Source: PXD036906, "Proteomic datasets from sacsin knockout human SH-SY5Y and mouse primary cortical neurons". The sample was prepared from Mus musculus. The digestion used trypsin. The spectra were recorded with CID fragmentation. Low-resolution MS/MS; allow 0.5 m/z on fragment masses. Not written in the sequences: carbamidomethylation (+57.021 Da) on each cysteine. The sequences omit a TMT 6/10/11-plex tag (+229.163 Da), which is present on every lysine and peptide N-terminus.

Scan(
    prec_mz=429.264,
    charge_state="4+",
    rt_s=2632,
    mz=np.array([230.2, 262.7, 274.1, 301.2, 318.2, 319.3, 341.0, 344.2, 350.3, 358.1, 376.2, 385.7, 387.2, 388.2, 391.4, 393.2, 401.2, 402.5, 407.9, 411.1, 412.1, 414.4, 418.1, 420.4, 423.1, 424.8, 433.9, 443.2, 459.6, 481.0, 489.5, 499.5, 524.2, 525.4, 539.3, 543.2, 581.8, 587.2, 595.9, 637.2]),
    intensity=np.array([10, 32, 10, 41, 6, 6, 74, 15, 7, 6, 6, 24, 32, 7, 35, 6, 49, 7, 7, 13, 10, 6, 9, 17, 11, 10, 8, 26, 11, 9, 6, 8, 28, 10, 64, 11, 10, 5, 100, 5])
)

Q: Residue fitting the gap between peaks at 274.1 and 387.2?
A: The distance between the peaks is 113.1, which fits the residue mass of leucine or isoleucine (L/I), 113.1.

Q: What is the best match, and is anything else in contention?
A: {"TPDRAPPLLHLVR": "99%"}

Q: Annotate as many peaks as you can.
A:
262.7 y4(2+)
274.1 y2
350.3 b4(2+)
387.2 y3
388.2 y3 isotope
391.4 y10(3+)
524.2 y4
525.4 y4 isotope
539.3 b8(2+)
543.2 b3
595.9 b9(2+)
637.2 y5

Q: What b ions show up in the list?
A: b3, b4, b8 and b9.

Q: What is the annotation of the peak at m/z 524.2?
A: Ion y4 is the peak at m/z 524.2: the last 4 residues (HLVR), charge 1+.